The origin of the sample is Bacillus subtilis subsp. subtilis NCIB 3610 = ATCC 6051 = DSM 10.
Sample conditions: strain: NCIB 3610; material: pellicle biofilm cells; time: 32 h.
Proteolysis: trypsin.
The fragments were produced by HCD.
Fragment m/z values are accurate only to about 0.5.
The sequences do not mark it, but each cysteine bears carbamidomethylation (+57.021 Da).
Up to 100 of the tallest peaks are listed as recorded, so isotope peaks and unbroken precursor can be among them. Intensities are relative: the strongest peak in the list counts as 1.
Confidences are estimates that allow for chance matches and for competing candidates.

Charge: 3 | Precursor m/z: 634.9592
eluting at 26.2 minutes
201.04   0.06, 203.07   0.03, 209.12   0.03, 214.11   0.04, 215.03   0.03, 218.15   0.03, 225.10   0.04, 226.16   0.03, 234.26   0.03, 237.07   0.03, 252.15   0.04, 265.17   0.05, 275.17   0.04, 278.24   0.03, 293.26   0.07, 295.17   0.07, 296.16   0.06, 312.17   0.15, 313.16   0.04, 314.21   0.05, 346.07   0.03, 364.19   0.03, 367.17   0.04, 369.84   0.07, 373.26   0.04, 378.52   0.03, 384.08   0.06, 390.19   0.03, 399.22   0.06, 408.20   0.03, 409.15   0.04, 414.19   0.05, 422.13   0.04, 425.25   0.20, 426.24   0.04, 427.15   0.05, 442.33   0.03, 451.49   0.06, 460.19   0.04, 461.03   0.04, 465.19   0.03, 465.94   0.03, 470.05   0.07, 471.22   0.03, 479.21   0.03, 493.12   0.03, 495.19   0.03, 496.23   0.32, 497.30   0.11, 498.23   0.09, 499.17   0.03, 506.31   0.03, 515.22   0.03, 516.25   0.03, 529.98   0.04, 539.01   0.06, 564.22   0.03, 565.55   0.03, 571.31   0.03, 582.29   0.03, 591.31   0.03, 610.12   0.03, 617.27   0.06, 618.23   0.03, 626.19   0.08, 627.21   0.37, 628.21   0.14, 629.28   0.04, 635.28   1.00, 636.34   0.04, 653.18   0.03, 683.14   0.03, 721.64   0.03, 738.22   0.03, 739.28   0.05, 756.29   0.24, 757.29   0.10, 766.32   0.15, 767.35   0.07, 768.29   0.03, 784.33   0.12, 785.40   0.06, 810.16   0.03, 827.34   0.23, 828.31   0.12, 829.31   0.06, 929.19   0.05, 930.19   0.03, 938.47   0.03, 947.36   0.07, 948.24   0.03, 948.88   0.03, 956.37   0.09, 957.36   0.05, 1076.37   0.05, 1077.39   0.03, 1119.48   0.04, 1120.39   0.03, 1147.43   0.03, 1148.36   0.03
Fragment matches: 203.07 is b2+; 214.11 is b4++; 312.17 is y2+; 408.20 is y3-NH3+; 409.15 is b4-H2O+; 414.19 is y7++; 425.25 is y3+; 426.24 is y3+ iso1; 427.15 is b4+; 465.19 is b9-H2O++; 496.23 is y4+; 497.30 is y4+ iso1; 626.19 is b6+; 627.21 is y5+; 628.21 is y5+ iso1; 683.14 is b7+; 756.29 is y6+; 757.29 is y6+ iso1; 784.33 is b8+; 785.40 is b8+ iso1; 827.34 is y7+; 828.31 is y7+ iso1; 947.36 is b9+; 948.24 is b9+ iso1; 956.37 is y8+; 957.36 is y8+ iso1; 1076.37 is b10+; 1077.39 is b10+ iso1; 1119.48 is y9+; 1120.39 is y9+ iso1; 1147.43 is b11+; 1148.36 is b11+ iso1
Leading candidate: MASHAQGTYEAEMALHR
Match confidence: confident
Could also be: n/a
Modifications: none
Elemental formula: C79H123N25O26S2
Error: +2.4 ppm
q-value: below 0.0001
From protein: Aminopyrimidine aminohydrolase (tenA, P25052)
Position in protein: 71-87
Organism: Bacillus subtilis
Observed mass: 1901.856 Da